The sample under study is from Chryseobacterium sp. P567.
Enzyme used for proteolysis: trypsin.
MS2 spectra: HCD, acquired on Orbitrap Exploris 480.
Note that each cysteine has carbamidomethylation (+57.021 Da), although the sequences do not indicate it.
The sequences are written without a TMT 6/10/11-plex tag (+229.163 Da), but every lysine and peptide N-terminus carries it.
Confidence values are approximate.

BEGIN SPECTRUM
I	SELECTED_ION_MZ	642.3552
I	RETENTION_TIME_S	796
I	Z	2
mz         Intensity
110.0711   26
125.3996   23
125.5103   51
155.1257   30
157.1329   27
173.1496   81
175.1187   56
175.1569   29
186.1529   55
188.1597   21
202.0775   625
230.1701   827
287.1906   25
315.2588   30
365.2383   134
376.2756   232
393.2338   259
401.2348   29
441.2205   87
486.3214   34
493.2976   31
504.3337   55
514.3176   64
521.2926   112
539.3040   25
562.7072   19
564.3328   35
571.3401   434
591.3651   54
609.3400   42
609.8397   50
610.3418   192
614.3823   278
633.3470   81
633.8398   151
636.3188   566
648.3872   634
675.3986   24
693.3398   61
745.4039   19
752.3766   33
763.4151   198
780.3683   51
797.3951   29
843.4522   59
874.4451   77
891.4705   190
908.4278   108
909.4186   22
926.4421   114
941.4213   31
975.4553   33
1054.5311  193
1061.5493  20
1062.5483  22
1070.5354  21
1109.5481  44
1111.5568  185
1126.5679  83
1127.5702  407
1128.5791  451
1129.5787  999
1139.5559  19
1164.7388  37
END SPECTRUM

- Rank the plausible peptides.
  YQDGSQK - 0.99

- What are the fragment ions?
  y_1 376.2756; y_2 504.3337; y_3 591.3651; y_4 648.3872; y_5 763.4151; y_6 891.4705; b_1 393.2338; b_2 521.2926; b_3 636.3188; b_4 693.3398; b_5 780.3683; b_6 908.4278; y_2-H2O 486.3214; y_5-H2O 745.4039; y_6-NH3 874.4451; a_1 365.2383; a_2 493.2976; a_5 752.3766; p-H2O²⁺ 633.3470; p-NH3²⁺ 633.8398; cleaved tag 230.1701